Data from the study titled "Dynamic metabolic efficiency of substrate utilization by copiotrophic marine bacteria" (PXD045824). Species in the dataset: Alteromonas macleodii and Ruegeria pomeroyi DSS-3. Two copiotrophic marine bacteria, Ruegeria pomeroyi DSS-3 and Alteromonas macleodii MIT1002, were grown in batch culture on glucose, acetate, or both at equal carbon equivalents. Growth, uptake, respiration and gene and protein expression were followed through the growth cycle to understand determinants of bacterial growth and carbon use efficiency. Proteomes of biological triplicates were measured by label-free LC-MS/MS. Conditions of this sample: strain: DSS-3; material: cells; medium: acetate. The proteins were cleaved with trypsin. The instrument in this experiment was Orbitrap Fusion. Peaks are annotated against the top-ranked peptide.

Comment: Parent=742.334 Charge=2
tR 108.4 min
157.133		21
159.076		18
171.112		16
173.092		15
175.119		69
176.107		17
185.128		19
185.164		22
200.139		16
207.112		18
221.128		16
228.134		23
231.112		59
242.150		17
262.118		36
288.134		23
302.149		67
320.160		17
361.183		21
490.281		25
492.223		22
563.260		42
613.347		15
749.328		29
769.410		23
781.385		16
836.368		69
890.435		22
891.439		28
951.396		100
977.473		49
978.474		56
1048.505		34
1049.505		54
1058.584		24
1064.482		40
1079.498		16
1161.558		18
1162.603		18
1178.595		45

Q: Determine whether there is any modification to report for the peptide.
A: No modification to report.

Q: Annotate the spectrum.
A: {"y1": 175.119, "y3": 361.183, "y4": 492.223, "y5": 563.260, "y7": 836.368, "y8": 951.396, "y9": 1064.482, "b2": 159.076, "b3-H2O": 288.134}

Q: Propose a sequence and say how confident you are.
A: ASFNLDSWAMGER (99%)
Another precursor seems to contribute: FTALASGEVDMLAR [z=2] - b3 320.160, y4 490.281, y8 890.435, y9 977.473, y10 1048.505